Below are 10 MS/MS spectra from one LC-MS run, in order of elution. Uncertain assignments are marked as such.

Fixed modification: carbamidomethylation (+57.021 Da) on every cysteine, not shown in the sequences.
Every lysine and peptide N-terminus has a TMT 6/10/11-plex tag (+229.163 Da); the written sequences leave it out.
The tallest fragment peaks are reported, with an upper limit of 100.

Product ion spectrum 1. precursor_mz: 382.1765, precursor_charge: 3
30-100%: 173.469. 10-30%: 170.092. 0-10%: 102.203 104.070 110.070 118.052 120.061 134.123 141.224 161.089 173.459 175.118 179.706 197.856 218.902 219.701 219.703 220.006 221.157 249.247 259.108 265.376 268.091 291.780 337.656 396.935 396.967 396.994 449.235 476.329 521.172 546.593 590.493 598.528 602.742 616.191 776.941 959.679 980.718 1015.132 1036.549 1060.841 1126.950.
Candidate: no confident match

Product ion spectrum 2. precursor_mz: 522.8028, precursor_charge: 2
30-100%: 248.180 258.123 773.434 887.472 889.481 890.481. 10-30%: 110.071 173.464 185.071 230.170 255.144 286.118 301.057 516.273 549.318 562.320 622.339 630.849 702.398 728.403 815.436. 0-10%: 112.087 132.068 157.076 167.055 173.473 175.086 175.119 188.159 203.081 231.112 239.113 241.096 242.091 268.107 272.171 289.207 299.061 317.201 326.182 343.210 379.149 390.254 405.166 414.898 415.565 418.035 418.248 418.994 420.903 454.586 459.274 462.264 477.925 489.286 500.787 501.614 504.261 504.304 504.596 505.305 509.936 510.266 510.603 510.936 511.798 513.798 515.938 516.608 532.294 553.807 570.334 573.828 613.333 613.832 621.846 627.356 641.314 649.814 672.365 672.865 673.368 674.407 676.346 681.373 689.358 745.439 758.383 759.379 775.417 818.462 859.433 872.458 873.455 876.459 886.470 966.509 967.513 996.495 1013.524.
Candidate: not identified

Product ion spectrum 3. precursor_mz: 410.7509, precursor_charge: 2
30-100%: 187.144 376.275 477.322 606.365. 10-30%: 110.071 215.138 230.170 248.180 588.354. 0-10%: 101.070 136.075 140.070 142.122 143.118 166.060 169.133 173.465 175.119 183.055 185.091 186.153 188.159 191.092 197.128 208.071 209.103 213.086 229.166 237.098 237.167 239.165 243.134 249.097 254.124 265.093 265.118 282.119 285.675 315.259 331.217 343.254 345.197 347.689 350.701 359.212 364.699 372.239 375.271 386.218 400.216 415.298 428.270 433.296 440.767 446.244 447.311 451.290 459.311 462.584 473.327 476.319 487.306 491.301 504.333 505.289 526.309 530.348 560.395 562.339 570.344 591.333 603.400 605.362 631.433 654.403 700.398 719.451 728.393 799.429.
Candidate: unassigned

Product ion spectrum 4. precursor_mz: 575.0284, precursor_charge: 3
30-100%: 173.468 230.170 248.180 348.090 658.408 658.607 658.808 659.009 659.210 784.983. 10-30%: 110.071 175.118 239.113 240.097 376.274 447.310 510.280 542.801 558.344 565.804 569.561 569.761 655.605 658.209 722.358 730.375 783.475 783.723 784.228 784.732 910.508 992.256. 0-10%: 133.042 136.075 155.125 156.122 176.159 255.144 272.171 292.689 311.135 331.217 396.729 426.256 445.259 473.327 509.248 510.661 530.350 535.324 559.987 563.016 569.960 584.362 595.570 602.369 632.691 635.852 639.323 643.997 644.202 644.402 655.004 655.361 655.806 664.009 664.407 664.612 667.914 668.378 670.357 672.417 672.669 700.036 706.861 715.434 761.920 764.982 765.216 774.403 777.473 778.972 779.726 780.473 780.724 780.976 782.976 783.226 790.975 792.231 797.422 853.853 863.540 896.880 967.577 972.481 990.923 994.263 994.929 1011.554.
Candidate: not identified

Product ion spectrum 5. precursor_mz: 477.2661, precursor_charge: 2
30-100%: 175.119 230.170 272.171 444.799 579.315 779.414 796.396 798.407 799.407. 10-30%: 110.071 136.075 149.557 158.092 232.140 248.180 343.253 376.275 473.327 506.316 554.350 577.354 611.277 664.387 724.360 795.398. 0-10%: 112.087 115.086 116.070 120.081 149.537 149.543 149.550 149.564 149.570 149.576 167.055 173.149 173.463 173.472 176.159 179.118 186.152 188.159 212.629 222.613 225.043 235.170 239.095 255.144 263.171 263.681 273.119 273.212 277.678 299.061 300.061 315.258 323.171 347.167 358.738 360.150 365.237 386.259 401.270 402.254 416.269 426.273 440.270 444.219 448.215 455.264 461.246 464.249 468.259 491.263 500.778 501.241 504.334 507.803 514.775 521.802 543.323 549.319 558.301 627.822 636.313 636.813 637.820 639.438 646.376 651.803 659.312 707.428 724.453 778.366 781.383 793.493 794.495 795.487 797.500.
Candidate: no peptide assigned

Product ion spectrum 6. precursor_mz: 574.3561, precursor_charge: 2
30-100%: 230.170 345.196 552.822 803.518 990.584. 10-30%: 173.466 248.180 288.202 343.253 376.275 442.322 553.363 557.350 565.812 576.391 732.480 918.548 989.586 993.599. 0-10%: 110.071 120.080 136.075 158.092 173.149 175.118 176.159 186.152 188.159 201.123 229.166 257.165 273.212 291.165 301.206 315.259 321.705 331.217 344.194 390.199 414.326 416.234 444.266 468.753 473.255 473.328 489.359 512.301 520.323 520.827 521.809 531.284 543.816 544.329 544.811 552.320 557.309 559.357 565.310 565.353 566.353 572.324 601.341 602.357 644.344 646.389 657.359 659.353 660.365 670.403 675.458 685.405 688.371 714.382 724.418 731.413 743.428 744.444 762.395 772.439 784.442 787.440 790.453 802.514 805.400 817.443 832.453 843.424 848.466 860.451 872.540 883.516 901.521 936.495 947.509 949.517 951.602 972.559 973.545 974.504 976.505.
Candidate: GADVSLK [35%]
Interpreted peaks: 376.275 = y1 | 489.359 = y2 | 576.391 = y3 | 675.458 = y4 | 473.255 = b3 | 572.324 = b4 | 659.353 = b5 | 772.439 = b6 | 544.329 = a4 | 744.444 = a6 | 565.353 = precursor-H2O++ | 230.170 = whole tag

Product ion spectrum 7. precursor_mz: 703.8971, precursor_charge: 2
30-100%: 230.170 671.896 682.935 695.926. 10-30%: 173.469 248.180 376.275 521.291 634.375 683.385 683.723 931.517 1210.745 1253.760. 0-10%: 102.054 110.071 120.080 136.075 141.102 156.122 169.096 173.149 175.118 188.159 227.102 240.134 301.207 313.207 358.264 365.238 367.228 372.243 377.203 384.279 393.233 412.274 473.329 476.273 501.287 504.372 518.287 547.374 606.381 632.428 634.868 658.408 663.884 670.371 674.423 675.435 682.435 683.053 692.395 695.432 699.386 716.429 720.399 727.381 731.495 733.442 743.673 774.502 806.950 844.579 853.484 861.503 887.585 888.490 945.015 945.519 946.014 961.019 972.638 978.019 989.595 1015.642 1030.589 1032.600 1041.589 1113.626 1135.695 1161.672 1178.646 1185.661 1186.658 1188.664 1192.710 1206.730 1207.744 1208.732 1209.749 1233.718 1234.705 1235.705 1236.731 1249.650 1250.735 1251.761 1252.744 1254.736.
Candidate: no peptide assigned

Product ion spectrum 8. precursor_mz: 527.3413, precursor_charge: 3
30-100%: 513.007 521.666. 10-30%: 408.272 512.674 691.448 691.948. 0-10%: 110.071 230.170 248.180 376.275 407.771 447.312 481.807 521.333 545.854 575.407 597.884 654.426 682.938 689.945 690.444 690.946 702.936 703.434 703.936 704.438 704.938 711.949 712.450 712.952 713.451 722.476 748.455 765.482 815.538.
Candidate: unidentified

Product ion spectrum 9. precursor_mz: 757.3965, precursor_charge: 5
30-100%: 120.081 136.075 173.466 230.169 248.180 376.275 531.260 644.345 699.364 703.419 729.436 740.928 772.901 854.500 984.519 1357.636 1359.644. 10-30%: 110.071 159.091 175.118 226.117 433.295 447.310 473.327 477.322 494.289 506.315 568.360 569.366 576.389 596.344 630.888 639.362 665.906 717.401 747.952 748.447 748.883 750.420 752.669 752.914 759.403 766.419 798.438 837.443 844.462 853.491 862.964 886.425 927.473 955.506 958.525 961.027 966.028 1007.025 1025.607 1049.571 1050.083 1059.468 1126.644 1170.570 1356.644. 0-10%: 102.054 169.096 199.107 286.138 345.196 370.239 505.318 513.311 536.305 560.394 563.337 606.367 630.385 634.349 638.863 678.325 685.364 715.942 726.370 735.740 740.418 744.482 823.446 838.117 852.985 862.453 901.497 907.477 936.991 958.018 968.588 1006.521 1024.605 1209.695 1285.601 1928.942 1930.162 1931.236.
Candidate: no peptide assigned

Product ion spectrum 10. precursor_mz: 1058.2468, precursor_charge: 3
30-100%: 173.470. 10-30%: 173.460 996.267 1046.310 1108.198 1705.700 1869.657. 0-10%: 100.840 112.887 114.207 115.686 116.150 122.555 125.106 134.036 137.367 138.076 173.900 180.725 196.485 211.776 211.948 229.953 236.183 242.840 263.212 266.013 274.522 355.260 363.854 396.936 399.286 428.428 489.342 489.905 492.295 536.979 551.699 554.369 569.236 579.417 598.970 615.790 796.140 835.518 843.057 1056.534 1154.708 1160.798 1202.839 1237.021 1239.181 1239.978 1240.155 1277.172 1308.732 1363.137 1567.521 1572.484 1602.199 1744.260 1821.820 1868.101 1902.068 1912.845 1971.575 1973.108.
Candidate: no peptide assigned

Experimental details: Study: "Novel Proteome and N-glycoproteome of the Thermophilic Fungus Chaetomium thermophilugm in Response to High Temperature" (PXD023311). Organism: Thermochaetoides thermophila. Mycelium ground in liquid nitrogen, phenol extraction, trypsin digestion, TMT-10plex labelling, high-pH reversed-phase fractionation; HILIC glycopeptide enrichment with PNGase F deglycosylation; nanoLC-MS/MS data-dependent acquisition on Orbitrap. Sample details: strain: CGMCC 3.17990; material: mycelium; medium: CCM medium; time: 3 days growth; temperature: 30, 50 and 55 °C mixed in one TMT set; fraction: 2. Proteins were proteolysed with trypsin. Instrument and fragmentation method: Q Exactive Plus, HCD.